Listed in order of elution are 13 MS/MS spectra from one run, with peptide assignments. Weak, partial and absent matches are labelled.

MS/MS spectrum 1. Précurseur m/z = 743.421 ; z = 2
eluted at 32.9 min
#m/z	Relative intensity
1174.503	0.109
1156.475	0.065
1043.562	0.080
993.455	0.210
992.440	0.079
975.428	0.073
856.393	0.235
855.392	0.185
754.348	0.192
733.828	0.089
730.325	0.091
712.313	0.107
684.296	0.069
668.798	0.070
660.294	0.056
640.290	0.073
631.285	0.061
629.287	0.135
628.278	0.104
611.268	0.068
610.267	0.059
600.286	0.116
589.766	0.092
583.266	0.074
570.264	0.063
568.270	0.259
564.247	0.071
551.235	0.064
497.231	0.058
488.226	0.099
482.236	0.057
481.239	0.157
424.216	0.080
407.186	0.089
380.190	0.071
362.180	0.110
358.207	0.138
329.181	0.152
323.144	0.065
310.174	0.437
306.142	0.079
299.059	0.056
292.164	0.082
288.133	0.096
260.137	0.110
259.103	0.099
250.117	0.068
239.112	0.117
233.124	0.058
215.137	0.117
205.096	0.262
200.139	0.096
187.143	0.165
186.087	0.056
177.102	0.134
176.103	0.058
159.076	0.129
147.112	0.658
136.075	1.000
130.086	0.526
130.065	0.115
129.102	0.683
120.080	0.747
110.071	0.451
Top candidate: no reliable match

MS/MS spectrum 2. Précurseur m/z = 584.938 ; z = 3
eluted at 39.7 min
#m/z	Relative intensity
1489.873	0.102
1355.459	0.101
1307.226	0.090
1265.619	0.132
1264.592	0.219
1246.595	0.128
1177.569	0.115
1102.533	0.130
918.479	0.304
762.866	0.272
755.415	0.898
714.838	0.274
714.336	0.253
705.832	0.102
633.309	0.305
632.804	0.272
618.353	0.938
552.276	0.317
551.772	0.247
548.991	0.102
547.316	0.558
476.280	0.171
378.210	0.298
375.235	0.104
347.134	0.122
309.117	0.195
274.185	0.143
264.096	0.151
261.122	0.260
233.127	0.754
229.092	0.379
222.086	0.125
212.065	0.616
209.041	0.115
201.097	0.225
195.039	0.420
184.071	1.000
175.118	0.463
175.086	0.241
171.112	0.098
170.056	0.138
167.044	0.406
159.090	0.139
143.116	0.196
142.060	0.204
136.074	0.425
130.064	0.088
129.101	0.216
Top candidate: NNPYSGW[+15.9949]YHAATTVR, moderate, 75%; something unlisted, very low, 25%
Annotation:
y1	175.118
y2	274.185
y3	375.235
y4	476.280
y5	547.316
y6	618.353
y7	755.415
y7++	378.210
y8	918.479
y10	1177.569
y11	1264.592
y11++	632.804
y12++	714.336
y13++	762.866
b2	229.092
y9-H2O	1102.533
y9-H2O++	551.772
y11-H2O	1246.595
b2-NH3	212.065
b3-NH3	309.117
a2	201.097
int(PY-CO)	233.127
int(PY)	261.122
int(SGW[+15.9949])	347.134
imm Y	136.074
imm W	159.090
y9-H2O++ M+1	552.276
y11++ M+1	633.309
y12++ M+1	714.838

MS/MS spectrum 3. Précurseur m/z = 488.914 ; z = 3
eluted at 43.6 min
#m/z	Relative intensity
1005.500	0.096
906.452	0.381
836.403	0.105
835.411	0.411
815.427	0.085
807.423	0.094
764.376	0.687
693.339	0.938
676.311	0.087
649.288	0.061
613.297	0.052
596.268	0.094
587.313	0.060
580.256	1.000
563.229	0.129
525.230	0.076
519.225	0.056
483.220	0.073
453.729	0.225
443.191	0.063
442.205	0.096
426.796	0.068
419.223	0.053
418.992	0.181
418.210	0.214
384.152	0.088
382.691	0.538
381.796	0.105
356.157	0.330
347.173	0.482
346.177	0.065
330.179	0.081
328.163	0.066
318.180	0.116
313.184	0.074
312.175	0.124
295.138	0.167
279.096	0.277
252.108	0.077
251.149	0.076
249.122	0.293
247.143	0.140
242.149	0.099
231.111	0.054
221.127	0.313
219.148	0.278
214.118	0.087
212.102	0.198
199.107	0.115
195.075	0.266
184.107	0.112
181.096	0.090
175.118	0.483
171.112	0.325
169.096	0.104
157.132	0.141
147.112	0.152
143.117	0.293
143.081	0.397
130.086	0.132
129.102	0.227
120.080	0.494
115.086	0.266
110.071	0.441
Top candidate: NPTFVAAALNGN[-17.0265]HR, low, 40%; NPTFVAAALN[-17.0265]GNHR, very low, 35%; something unlisted, very low, 25%
Annotation, taking the likeliest candidate:
y1	175.118
y2	312.175
y5	580.256
y6	693.339
y6++	347.173
y7	764.376
y7++	382.691
y8	835.411
y8++	418.210
y9	906.452
y9++	453.729
b2	212.102
y5-NH3	563.229
y6-NH3	676.311
b2-NH3	195.075
b3-H2O	295.138
b4-H2O	442.205
b4-NH3	443.191
b6-NH3	613.297
a2	184.107
int(AA-CO)	115.086
int(AA)	143.081
int(VA-CO)	143.117
int(VA)	171.112
int(PT-H2O)	181.096
int(PT)	199.107
int(AAA)	214.118
int(FV-CO)	219.148
int(TF-CO)	221.127
int(TF-H2O)	231.111
int(VAA)	242.149
int(FV)	247.143
int(TF)	249.122
int(VAAA)	313.184
int(FVA)	318.180
int(PTF-H2O)	328.163
int(PTF)	346.177
int(TFVA)	419.223
int(PTFVAA)	587.313
imm H	110.071
imm F	120.080

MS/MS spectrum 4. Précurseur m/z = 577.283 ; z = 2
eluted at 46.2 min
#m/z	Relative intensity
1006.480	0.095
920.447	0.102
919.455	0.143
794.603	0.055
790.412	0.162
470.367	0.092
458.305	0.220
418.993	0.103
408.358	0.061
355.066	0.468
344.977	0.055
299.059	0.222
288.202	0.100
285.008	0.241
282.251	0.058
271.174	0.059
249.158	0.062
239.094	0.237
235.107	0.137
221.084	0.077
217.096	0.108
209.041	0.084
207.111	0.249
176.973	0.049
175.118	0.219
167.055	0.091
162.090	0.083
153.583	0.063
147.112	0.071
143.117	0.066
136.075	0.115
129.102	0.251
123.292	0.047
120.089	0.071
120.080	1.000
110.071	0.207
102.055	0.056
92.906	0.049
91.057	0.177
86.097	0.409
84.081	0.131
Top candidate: FSEGGW[+31.9898]GIIR, high, 85%; something unlisted, very low, 15%
Annotation:
y1	175.118
y2	288.202
y4	458.305
y7	790.412
y8	919.455
y9	1006.480
b2	235.107
y2-NH3	271.174
b2-H2O	217.096
a2	207.111
imm L/I	86.097
imm E	102.055
imm F	120.080

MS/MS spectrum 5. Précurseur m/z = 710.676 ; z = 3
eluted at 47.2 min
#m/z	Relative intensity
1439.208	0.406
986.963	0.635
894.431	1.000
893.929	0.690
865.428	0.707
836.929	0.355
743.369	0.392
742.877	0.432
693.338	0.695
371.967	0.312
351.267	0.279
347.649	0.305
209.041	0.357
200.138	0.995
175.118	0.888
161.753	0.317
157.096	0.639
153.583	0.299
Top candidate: GVGEGGSTVVWMSHGDRIER selected as M+1, high, 90%
Annotation:
y1	175.118
y11++	693.338
y12++	742.877
y15++	865.428
y16++	893.929
y18++	986.963
b2	157.096
y16++ M+1	894.431

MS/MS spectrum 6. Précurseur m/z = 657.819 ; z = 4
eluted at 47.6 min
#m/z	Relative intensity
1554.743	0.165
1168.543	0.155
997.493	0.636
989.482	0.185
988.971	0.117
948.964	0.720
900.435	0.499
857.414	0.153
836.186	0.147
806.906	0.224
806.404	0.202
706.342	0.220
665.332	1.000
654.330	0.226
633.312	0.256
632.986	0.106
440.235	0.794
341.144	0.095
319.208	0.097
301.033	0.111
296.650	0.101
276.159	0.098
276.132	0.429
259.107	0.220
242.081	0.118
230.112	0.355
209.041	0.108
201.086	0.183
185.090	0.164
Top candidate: FQSAAEPPSTSLSRPSGIC[+57.0215]VDAHGR selected as M+1, high, 90%
Annotation:
y4	440.235
y6	654.330
y11	1168.543
y13++	706.342
y15++	806.404
y17++	900.435
y18++	948.964
y18+++	632.986
y19++	997.493
y19+++	665.332
b2	276.132
y19-NH3++	988.971
b2-NH3	259.107
int(PS)	185.090
int(AE)	201.086
int(SAA)	230.112
y15++ M+1	806.906

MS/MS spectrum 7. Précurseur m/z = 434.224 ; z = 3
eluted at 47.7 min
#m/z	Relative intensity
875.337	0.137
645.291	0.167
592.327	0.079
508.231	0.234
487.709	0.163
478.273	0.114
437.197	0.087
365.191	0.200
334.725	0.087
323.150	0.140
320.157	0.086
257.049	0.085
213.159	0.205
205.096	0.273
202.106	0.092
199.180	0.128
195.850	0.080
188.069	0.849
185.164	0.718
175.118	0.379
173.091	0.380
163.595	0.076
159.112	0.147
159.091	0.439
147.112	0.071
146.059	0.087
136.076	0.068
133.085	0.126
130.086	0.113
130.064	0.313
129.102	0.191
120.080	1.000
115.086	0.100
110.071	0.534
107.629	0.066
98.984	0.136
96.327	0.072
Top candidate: VLLVDDHAMMR selected as M+1, high, 90%
Annotation:
y1	175.118
y3	437.197
y4	508.231
y5	645.291
y5++	323.150
y7	875.337
y8++	487.709
b2	213.159
a2	185.164
imm H	110.071

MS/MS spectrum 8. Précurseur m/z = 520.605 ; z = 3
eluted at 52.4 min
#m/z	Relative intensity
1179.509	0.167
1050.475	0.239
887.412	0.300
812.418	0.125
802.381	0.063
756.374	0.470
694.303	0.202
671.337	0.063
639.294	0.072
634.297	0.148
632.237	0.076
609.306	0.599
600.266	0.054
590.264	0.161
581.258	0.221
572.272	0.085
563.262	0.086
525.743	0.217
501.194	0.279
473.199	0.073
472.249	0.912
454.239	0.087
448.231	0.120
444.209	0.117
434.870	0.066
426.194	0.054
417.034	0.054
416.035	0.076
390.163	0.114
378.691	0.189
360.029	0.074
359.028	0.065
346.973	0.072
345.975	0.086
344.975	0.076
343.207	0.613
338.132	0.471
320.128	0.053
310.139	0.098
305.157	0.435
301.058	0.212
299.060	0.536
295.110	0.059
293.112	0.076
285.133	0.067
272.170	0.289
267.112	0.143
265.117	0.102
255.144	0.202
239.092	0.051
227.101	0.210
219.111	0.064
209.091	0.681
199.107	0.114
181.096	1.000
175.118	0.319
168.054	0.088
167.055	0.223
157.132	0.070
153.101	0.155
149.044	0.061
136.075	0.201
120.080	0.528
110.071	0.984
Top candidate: SIRPDATAIADLC[+57.0215]R selected as M+1, moderate, 65%; something unlisted, very low, 35%
Annotation:
y1	175.118
y3	448.231
y4	563.262
y5	634.297
b8	812.418
y12-NH3++	671.337

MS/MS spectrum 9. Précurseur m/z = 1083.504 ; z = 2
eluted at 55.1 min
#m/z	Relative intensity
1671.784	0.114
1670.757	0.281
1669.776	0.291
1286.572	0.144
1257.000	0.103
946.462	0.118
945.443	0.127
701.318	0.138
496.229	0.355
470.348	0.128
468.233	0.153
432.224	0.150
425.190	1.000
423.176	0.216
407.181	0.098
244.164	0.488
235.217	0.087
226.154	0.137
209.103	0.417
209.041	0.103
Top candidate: TWHAPGTKPEDLMGPDGMPK selected as M+1, high, 90%
Annotation:
y2	244.164
y4	432.224
y7	701.318
y9	945.443
y12	1286.572
y16	1669.776
b3	425.190
b4	496.229
y2-H2O	226.154
b3-H2O	407.181
a4	468.233
int(HA)	209.103

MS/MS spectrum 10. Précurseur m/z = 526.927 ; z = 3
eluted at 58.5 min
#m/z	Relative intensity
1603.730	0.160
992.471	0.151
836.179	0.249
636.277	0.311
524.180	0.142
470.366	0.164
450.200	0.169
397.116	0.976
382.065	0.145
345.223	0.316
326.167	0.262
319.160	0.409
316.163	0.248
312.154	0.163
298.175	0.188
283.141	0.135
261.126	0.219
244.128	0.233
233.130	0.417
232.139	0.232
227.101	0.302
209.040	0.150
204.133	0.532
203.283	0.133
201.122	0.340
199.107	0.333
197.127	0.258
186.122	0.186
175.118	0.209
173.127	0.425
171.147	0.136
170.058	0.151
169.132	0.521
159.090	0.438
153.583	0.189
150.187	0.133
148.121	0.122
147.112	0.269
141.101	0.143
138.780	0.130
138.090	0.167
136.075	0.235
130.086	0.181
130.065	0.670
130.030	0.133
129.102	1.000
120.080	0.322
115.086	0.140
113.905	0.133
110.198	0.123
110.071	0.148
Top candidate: M[+15.9949]LEPVDKIWMDGK selected as M+1, very high, 99%
Annotation:
y1	147.112
y2	204.133
y3	319.160
y4	450.200
y5	636.277
b2	261.126
y1-H2O	129.102
y1-NH3	130.086
y2-H2O	186.122
b2-CH4SO	197.127
b3-CH4SO	326.167
a2	233.130
int(PVD)	312.154
imm W	159.090

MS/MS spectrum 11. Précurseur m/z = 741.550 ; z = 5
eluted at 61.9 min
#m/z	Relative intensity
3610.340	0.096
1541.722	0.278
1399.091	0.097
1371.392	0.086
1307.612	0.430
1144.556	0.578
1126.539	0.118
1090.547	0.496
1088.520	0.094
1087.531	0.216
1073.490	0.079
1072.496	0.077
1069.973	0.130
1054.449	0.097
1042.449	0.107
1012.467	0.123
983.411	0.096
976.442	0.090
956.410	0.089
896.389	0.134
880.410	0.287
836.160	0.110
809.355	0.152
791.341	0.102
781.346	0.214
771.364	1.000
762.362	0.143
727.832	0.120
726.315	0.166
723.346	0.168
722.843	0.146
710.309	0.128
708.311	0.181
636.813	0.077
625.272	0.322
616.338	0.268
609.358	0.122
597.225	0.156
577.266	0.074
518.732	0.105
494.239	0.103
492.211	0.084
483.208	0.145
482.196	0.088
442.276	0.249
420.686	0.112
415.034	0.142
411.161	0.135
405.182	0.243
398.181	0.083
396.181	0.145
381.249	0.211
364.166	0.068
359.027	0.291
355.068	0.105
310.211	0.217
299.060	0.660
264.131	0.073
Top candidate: IHDAGMTTSSAPIVAIDAHSADPHYGPSATDSSPIGR selected as M+1, high, 90%
Annotation:
y4	442.276
y6	616.338
y11	1087.531
y12	1144.556
y13	1307.612
y14++	722.843
y15	1541.722
y15++	771.364
y19++	976.442
b5	494.239
b6	625.272
b7	726.315
y12-H2O	1126.539
y15-H2O++	762.362
b7-H2O	708.311
b8-H2O	809.355
b8-H2O++	405.182
b9-H2O	896.389
b10-H2O	983.411
b10-H2O++	492.211
b11-H2O	1054.449
b22-H2O++	1072.496
int(PIV)	310.211
int(APIV)	381.249
int(PHY)	398.181
int(DAHS)	411.161
int(PIVAID)	609.358
y14++ M+1	723.346

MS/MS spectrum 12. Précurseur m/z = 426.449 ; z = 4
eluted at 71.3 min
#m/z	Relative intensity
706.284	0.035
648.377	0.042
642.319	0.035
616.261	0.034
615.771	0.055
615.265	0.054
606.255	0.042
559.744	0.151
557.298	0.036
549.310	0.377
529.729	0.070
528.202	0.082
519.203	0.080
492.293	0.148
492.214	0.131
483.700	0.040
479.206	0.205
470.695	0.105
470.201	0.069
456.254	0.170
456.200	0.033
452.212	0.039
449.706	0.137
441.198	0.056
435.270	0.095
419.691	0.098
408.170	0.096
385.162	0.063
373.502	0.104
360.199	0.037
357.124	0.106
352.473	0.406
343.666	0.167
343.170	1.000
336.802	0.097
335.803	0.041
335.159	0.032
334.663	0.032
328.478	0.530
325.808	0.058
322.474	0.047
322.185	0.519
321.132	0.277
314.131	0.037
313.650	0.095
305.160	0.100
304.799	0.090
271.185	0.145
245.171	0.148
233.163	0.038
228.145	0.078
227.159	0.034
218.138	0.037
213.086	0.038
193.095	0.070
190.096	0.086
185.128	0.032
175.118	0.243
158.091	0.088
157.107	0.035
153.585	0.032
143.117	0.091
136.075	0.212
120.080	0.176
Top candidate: RADIEGYPDVGGLFR + a calcium ion in place of two protons (+37.947 Da) (site open), high, 90%
Annotation:
y1	175.118
y2	322.185
y3	435.270
y3++	218.138
y4	492.293
y5	549.310
y6	648.377
y8++	449.706
y10++	559.744
b2	228.145
b3	343.170
b4	456.254
b6	642.319
b9++	528.202
b11++	606.255
y1-H2O	157.107
y1-NH3	158.091
y2-NH3	305.160
y8-NH3++	441.198
y11-H2O++	615.265
b9-H2O++	519.203
imm F	120.080
imm Y	136.075
y11-H2O++ M+1	615.771

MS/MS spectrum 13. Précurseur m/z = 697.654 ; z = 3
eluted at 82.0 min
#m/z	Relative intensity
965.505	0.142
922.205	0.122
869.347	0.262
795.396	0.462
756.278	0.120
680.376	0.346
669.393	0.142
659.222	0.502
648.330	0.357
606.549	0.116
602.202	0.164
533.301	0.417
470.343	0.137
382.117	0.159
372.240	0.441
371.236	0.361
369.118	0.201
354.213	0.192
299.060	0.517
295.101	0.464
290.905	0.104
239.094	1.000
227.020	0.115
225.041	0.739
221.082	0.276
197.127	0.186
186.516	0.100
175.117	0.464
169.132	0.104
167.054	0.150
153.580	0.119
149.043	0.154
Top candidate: C[+39.9949]THYGGPLEQGLFDGTTVR, moderate, 70%; something unlisted, very low, 30%
Annotation:
y1	175.117
y5	533.301
y6	648.330
y7	795.396
y9	965.505
b3	382.117
b5	602.202
b6	659.222
b7	756.278
b8	869.347

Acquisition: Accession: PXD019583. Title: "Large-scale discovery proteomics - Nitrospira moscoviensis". This one is from Nitrospira moscoviensis. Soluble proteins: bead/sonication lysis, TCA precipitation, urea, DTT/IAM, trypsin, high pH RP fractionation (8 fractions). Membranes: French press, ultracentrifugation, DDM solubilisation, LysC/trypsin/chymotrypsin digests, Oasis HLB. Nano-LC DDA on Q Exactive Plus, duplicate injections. Recorded for this sample: run type: fraction series; strain: M-1; genome: NZ_CP011801.1; material: cells; medium: NOB mineral salts medium with nitrite; setting: membrane bioreactor, steady state; extract: soluble protein fraction, high pH reversed-phase fractionated; fraction: high pH fraction 5. Protein cleavage by trypsin.